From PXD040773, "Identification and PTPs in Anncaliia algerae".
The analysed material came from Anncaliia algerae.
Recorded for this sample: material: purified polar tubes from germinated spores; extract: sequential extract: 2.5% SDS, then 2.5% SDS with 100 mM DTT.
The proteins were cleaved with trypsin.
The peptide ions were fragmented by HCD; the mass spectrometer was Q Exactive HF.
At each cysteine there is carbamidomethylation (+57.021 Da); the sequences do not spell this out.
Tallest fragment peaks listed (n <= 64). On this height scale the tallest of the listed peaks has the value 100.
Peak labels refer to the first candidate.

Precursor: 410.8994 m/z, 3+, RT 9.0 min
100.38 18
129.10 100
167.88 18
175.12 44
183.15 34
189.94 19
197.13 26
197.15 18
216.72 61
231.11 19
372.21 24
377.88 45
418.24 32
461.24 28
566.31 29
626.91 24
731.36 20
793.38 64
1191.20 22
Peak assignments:
m/z 175.12: y(1)
m/z 418.24: y(3)
m/z 793.38: y(6)
m/z 461.24: y(7)^2
m/z 566.31: y(9)^2
m/z 377.88: y(9)^3
m/z 197.13: b(2)
Assignment: VPLKPYDKDR
Estimated confidence: 0.99
Mods: none | Formula: C56H91N15O16 | Mass error: -0.4 ppm | Share of listed intensity explained: 42% | Bond coverage: 6 of 9 | Measured neutral mass: 1229.676 Da | Order taken from the database: P5-D7, K8-D9